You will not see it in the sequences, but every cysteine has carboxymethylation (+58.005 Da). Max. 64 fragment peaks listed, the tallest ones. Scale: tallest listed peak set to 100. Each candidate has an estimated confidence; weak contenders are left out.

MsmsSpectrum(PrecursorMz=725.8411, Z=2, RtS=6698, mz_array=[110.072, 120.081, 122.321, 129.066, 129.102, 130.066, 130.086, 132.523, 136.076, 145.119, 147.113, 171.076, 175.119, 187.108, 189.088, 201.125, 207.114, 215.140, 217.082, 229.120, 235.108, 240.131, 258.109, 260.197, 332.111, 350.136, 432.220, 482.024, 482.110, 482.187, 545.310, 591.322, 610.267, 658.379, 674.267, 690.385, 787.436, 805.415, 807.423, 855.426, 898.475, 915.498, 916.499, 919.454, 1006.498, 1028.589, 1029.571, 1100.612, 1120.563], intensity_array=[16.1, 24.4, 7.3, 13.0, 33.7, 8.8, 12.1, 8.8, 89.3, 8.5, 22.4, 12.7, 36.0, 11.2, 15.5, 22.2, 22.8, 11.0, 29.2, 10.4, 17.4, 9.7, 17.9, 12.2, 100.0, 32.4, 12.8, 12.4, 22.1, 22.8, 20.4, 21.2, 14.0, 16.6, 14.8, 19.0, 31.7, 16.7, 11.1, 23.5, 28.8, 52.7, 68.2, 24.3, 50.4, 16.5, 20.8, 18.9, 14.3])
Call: TDDLSNDVCAVLK (firm)
Mods: only the fixed ones
Elemental formula: C59H99N15O25S
Calculated monoisotopic mass: 1449.6657 Da
Error: +1.3 ppm
Explained intensity: 31%
Cleavages seen: 9 of 12
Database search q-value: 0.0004
Measured neutral mass: 1449.668 Da
Assigned peaks: y1-H2O 129.102, y1-NH3 130.086, y1 147.113, a2 189.088, b2 217.082, y2 260.197, b3 332.111, y5 591.322, y6 690.385, y7 805.415, y8 919.454, y9 1006.498
Likely also present: YADALQEIIQER (2+, m/z 724.87): y1 175.119, b2 235.108, b3 350.136, y3 432.220, y6 787.436, y7 915.498

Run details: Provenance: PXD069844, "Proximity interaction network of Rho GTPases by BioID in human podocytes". Derived from Homo sapiens. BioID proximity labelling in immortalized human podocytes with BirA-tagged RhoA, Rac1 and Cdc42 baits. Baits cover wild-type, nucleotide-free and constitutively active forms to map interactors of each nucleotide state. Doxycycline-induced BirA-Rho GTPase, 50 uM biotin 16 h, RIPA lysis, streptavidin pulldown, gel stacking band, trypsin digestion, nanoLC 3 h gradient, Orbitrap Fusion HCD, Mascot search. Sample details: material: immortalized podocytes, streptavidin pulldown; treatment: BioID bait Cdc42; genotype: wild type. The sample was digested using trypsin. Source instrument: Orbitrap Fusion.